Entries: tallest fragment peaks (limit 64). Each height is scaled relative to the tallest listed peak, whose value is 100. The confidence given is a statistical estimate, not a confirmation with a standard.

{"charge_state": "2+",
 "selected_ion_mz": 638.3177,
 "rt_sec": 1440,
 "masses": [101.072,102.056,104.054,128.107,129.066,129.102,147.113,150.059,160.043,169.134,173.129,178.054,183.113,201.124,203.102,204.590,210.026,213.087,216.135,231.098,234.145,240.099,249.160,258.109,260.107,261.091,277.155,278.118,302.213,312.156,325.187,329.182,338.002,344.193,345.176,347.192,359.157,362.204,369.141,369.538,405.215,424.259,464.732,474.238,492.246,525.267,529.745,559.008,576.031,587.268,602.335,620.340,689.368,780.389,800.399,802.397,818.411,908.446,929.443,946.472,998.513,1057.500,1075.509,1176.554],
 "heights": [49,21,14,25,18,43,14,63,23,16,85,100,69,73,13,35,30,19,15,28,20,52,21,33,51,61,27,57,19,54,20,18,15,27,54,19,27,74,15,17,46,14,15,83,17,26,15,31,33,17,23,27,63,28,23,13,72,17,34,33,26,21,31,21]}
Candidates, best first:
1. VTEQESKPVQM (almost certain, 99%)
Modified residues: none | Mass error: +2.5 ppm | Explained intensity: 62% | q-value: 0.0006 | Protein: Ovalbumin (SERPINB14, P01012) | Measured neutral mass: 1274.621 Da | Order taken from the database: P8-V9
Fragment annotation: imm Q at 101.072; imm E at 102.056; imm M at 104.054; y1 at 150.059; a2 at 173.129; b2-H2O at 183.113; b2 at 201.124; internal-TE-CO at 203.102; internal-TE-H2O at 213.087; internal-SK at 216.135; internal-TE at 231.098; internal-EQ-H2O at 240.099; internal-EQ at 258.109; y2-H2O at 260.107; y2-NH3 at 261.091; y2 at 278.118; b3-H2O at 312.156; internal-PVQ at 325.187; internal-ESK at 345.176; internal-TEQ at 359.157; y8-H2O++ at 464.732; y4 at 474.238; y9-NH3++ at 529.745; b5 at 587.268; y5 at 602.335; y6 at 689.368; y7-H2O at 800.399; b7 at 802.397; y7 at 818.411; y8-NH3 at 929.443; y8 at 946.472; b9 at 998.513; y9-H2O at 1057.500; y9 at 1075.509; y10 at 1176.554

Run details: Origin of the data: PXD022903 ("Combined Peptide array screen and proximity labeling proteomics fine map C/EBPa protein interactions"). The sample was sourced from Homo sapiens. Sample details: strain: NB4; material: cells; extract: neutravidin pulldown of biotinylated proteins; method: BioID, label-free DDA, Q Exactive HF-X. The protease used was trypsin. Ions fragmented via HCD.